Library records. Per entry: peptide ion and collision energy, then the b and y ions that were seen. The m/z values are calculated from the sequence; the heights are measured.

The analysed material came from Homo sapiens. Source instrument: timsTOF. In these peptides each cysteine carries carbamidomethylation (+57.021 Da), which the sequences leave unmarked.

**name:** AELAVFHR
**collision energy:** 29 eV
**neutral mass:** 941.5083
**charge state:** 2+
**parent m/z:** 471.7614
(201.09, 23%) <b2>
(312.18, 29%) <y2>
(314.17, 30%) <b3>
(385.21, 28%) <b4>
(459.25, 50%) <y3>
(484.28, 13%) <b5>
(558.31, 100%) <y4>
(629.35, 37%) <y5>
(631.34, 17%) <b6>
(742.44, 65%) <y6>
(871.48, 19%) <y7>
//

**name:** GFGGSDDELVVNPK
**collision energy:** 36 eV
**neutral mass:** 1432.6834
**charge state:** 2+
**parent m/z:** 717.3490
(358.21, 35%) <y3>
(457.28, 41%) <y4>
(556.35, 22%) <y5>
(636.23, 38%) <b7>
(669.43, 72%) <y6>
(798.47, 32%) <y7>
(913.50, 100%) <y8>
(977.42, 36%) <b10>
(1172.58, 17%) <y11>
(1229.60, 37%) <y12>
//

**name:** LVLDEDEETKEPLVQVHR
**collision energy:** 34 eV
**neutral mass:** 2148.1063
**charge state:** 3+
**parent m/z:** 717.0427
(213.16, 35%) <b2>
(312.18, 18%) <y2>
(326.24, 35%) <b3>
(411.25, 29%) <y3>
(424.76, 46%) <y7^2+>
(441.27, 29%) <b4>
(539.30, 21%) <y4>
(603.85, 40%) <y10^2+>
(638.37, 42%) <y5>
(651.31, 48%) <b11^2+>
(685.34, 47%) <b6>
(699.84, 29%) <b12^2+>
(751.46, 11%) <y6>
(790.41, 52%) <y13^2+>
(805.91, 22%) <b14^2+>
(848.51, 55%) <y7>
(854.93, 38%) <y14^2+>
(912.44, 96%) <y15^2+>
(943.43, 12%) <b8>
(968.98, 100%) <y16^2+>
(977.55, 36%) <y8>
(1018.52, 83%) <y17^2+>
(1172.57, 14%) <b10>
(1206.70, 15%) <y10>
(1301.61, 28%) <b11>
//

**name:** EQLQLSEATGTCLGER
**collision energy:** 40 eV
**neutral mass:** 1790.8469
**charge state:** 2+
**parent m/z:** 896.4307
(258.11, 89%) <b2>
(361.18, 82%) <y3>
(499.25, 80%) <b4>
(612.34, 55%) <b5>
(634.30, 76%) <y5>
(699.37, 50%) <b6>
(792.37, 51%) <y7>
(828.41, 74%) <b7>
(893.41, 49%) <y8>
(899.45, 82%) <b8>
(964.45, 54%) <y9>
(1000.49, 58%) <b9>
(1057.52, 81%) <b10>
(1093.49, 31%) <y10>
(1180.53, 51%) <y11>
(1293.61, 34%) <y12>
(1318.59, 45%) <b12>
(1421.67, 100%) <y13>
//

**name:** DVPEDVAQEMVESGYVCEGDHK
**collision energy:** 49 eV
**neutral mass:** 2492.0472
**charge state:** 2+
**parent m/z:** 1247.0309
(441.20, 100%) <b4>
(655.29, 90%) <b6>
(726.33, 82%) <b7>
(745.29, 59%) <y6>
(1280.52, 47%) <y11>
(1379.59, 38%) <y12>
(1639.67, 55%) <y14>
//

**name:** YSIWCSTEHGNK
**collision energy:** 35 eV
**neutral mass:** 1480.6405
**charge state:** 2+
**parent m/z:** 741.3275
(251.10, 100%) <b2>
(318.18, 85%) <y3>
(364.19, 43%) <b3>
(455.24, 87%) <y4>
(550.27, 72%) <b4>
(584.28, 27%) <y5>
(685.33, 25%) <y6>
(710.30, 34%) <b5>
(772.36, 80%) <y7>
(797.33, 38%) <b6>
(898.38, 19%) <b7>
(932.39, 55%) <y8>
(1027.42, 16%) <b8>
(1118.47, 98%) <y9>
(1221.50, 13%) <b10>
(1231.55, 18%) <y10>
(1318.58, 33%) <y11>
(1335.54, 30%) <b11>
//

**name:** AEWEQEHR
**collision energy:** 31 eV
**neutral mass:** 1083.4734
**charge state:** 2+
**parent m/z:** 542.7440
(201.09, 27%) <b2>
(312.18, 19%) <y2>
(387.17, 12%) <b3>
(441.22, 8%) <y3>
(516.21, 8%) <b4>
(569.28, 100%) <y4>
(644.27, 12%) <b5>
(698.32, 76%) <y5>
(773.31, 8%) <b6>
(884.40, 79%) <y6>
(910.37, 12%) <b7>
(1013.44, 7%) <y7>
//

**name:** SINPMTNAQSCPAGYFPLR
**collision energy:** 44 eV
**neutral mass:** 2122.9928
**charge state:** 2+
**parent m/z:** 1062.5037
(315.17, 38%) <b3>
(385.26, 68%) <y3>
(412.22, 100%) <b4>
(532.32, 21%) <y4>
(543.26, 87%) <b5>
(644.31, 38%) <b6>
(695.39, 56%) <y5>
(752.41, 29%) <y6>
(758.35, 32%) <b7>
(829.39, 29%) <b8>
(920.50, 71%) <y8>
(957.45, 65%) <b9>
(1080.53, 41%) <y9>
(1167.56, 28%) <y10>
(1204.51, 27%) <b11>
(1295.62, 25%) <y11>
(1366.66, 27%) <y12>
(1372.60, 25%) <b13>
(1480.70, 86%) <y13>
(1581.75, 17%) <y14>
//

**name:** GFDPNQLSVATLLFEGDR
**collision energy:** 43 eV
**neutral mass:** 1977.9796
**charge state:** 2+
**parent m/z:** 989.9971
(347.17, 51%) <y3>
(476.21, 44%) <y4>
(531.22, 40%) <b5>
(623.28, 24%) <y5>
(659.28, 30%) <b6>
(736.36, 50%) <y6>
(772.36, 33%) <b7>
(849.45, 38%) <y7>
(859.39, 14%) <b8>
(950.49, 21%) <y8>
(958.46, 22%) <b9>
(1021.53, 100%) <y9>
(1029.50, 24%) <b10>
(1120.60, 16%) <y10>
(1207.63, 51%) <y11>
(1320.72, 34%) <y12>
(1356.72, 22%) <b13>
(1503.78, 10%) <b14>
(1562.82, 33%) <y14>
//

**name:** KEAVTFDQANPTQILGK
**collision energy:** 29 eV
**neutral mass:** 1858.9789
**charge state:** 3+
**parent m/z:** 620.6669
(258.14, 33%) <b2>
(317.22, 30%) <y3>
(329.18, 19%) <b3>
(378.73, 70%) <y7^2+>
(428.25, 100%) <b4>
(430.30, 29%) <y4>
(435.76, 37%) <y8^2+>
(460.23, 28%) <b8^2+>
(495.75, 50%) <b9^2+>
(529.30, 28%) <b5>
(552.77, 31%) <b10^2+>
(558.36, 15%) <y5>
(659.41, 31%) <y6>
(666.35, 29%) <y12^2+>
(676.37, 48%) <b6>
(716.88, 28%) <y13^2+>
(756.46, 85%) <y7>
(772.39, 34%) <b14^2+>
(791.39, 49%) <b7>
(870.50, 10%) <y8>
(919.45, 19%) <b8>
(941.54, 10%) <y9>
(990.49, 30%) <b9>
(1104.53, 15%) <b10>
//

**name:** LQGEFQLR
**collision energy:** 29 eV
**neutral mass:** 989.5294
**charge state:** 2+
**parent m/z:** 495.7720
(242.15, 13%) <b2>
(288.20, 16%) <y2>
(416.26, 2%) <y3>
(428.21, 4%) <b4>
(563.33, 10%) <y4>
(575.28, 4%) <b5>
(692.37, 9%) <y5>
(703.34, 3%) <b6>
(749.39, 100%) <y6>
(877.45, 15%) <y7>
//